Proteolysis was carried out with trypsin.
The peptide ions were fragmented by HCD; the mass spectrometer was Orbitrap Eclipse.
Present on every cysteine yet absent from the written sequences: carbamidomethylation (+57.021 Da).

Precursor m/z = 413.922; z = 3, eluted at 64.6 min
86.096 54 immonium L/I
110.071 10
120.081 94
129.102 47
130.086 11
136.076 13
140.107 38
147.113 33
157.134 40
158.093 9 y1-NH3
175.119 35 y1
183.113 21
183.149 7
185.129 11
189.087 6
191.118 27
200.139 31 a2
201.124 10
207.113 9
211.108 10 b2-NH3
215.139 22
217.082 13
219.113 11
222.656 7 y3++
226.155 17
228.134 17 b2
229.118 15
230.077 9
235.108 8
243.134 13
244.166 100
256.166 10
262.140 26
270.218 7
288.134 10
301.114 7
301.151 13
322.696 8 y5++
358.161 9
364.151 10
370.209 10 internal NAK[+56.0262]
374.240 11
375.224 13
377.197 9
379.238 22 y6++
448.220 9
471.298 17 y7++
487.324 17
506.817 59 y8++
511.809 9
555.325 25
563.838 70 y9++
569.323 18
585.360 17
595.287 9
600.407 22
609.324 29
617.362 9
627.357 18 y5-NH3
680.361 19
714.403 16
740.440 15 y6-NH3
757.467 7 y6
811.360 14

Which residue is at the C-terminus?
R (arginine).

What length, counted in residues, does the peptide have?
10 amino acid residues.

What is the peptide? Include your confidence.
LNAK[+56.0262]LAELRR
Confidence: probable, 90%

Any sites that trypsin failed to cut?
1, located after R9.

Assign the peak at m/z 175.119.
At m/z 175.119 the ion is y1, which denotes the last residue (R), charge 1+.

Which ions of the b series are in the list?
b2.

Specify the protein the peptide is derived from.
S-adenosylmethionine synthase isoform type-2 (MAT2A, P31153, Homo sapiens), residues 160 to 169.